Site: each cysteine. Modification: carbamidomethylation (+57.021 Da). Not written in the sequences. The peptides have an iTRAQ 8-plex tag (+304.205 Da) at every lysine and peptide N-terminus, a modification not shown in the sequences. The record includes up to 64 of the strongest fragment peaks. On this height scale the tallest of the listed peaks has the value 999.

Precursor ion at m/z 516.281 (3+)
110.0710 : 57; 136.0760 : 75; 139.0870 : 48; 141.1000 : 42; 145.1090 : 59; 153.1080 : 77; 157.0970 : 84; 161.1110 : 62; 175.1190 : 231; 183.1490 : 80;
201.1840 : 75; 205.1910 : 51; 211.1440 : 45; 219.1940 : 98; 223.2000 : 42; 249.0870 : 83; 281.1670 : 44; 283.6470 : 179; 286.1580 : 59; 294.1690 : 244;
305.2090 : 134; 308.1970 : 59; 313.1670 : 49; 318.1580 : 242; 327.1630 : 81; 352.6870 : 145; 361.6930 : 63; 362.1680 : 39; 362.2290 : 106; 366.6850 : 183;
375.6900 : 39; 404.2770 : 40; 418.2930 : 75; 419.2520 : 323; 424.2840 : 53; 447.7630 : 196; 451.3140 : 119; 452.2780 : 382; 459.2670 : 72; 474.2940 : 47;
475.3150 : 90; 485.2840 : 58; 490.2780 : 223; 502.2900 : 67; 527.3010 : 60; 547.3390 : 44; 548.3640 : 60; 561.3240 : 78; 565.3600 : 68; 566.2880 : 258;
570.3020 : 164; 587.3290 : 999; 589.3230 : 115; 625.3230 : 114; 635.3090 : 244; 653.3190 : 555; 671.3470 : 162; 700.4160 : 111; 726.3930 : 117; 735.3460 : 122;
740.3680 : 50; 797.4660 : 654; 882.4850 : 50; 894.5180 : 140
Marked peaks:
y1+ +R 175.1190
y4+ +PFA 490.2780
y5+ +P 587.3290
y5++ 294.1690
y6+ +L 700.4160
y7+ +P 797.4660
y8+ +P 894.5180
y8++ 447.7630
b1+ +G 362.2290
b2+ +G 419.2520
b3+ +M(+15.99) 566.2880
b4+ +S 653.3190
y5-NH3+ 570.3020
b3-CH4SO+ 502.2900
b4-CH4SO+ 589.3230
b4-H2O+ 635.3090
a4+ 625.3230
int(PL-CO) 183.1490
int(PL) 211.1440
int(PPL) 308.1970
Candidate peptides: {"GGM(+15.99)SPPLPPFAR": "99%"}
Mods: oxidation on M3; Elemental formula: C63[13C]7H111N18[15N]O18S; Share of listed intensity explained: 56%; Cleavages seen: 9 of 11; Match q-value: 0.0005; Neutral mass: 1545.821 Da

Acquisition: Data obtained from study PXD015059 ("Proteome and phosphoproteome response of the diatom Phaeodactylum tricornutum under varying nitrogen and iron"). Organism: Phaeodactylum tricornutum. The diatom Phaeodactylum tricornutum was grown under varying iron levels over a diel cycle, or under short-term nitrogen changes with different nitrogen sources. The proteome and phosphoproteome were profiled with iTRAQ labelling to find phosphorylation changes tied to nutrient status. Sample details: material: cells. Proteolysis was carried out with trypsin. What were the spectra measured on? LTQ Orbitrap Velos.